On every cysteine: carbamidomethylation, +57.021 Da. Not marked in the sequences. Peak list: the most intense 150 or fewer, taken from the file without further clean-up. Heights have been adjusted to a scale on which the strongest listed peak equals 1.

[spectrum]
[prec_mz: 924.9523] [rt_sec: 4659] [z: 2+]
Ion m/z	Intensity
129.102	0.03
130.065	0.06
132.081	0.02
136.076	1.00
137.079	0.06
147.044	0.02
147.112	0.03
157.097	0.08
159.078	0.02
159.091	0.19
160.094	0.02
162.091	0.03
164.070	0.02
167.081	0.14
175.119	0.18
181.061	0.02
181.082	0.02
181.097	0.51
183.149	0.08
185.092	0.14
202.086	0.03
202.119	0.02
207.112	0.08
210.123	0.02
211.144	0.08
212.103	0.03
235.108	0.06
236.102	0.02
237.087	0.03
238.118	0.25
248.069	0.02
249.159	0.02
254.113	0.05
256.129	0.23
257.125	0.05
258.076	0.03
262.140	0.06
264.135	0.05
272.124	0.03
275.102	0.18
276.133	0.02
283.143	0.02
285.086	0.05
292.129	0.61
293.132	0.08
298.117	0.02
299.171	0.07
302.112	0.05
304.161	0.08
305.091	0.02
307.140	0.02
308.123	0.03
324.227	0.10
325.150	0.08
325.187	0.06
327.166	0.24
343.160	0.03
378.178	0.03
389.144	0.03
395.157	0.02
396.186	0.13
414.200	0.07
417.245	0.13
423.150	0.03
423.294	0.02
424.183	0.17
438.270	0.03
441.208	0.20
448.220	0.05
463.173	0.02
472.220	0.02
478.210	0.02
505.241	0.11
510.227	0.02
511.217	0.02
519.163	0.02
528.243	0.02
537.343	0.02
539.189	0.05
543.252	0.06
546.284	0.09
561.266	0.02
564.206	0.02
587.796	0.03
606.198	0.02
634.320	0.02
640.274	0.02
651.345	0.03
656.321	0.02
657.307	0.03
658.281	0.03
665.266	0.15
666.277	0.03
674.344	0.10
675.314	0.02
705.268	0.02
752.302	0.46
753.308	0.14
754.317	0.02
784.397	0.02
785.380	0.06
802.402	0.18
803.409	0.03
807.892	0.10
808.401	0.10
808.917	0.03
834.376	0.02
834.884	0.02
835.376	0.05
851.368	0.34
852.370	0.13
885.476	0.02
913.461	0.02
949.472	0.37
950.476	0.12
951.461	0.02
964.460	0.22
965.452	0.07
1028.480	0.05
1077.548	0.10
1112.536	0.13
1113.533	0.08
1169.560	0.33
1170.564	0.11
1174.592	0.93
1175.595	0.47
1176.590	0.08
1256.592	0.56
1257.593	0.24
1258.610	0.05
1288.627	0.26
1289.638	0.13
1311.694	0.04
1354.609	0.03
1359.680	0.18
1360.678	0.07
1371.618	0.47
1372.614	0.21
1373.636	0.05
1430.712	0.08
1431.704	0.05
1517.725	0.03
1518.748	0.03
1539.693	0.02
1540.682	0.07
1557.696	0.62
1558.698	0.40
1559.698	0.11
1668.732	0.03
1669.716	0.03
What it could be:
#1 FSPSAANPLIVSCGWDK: 0.99
PTMs: only the fixed ones
Formula: C83H125N21O25S
Mass error: +1.3 ppm
Intensity explained: 39%
From protein: Guanine nucleotide-binding protein subunit beta-like protein (PANT1444_LOCUS20531, A0A7S0I4M9)
Protein's organism: Phaeocystis antarctica
Stretches of unproven order: F1-S2
Peak labels:
y1: 147.112
y2: 262.140
y3: 448.220
y4: 505.241
y5: 665.266
y6: 752.302
y7: 851.368
y8: 964.460
y9: 1077.548
y10: 1174.592
y10++: 587.796
y11: 1288.627
y12: 1359.680
y13: 1430.712
y14: 1517.725
y15++: 807.892
b2: 235.108
b6: 561.266
b7: 675.314
y1-H2O: 129.102
b5-H2O: 472.220
b6-H2O: 543.252
b7-H2O: 657.307
b7-NH3: 658.281
a2: 207.112
a3: 304.161
internal PSA-H2O: 238.118
internal SPS-H2O: 254.113
internal PSA: 256.129
internal AAN: 257.125
internal SPS: 272.124
internal SCG: 305.091
internal PLI: 324.227
internal NPL: 325.187
internal PSAA: 327.166
internal SPSA: 343.160
internal PLIV: 423.294
internal NPLI: 438.270
internal PSAAN: 441.208
internal CGWD: 519.163
W immonium: 159.091
W immonium 13C: 160.094
y6 13C: 753.308
y6 13C2: 754.317
y15++ 13C: 808.401
y7 13C: 852.370
y10 13C: 1175.595
y10 13C2: 1176.590
y11 13C: 1289.638
y12 13C: 1360.678
y13 13C: 1431.704
Likely interfering peptide: YQWDSGYFQQEIER, charge 2, m/z 924.91; its peaks: y1 175.119, b2 292.129, y3 417.245, b3 478.210, y4 546.284, y5 674.344, y6 802.402, y7 949.472, y8 1112.536, y9 1169.560, y10 1256.592, y11 1371.618, y12 1557.696

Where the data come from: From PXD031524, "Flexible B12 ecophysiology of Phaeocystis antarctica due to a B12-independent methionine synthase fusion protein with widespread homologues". The biological source of the sample is Phaeocystis antarctica. Digestion was done with trypsin. Instrument | Q Exactive.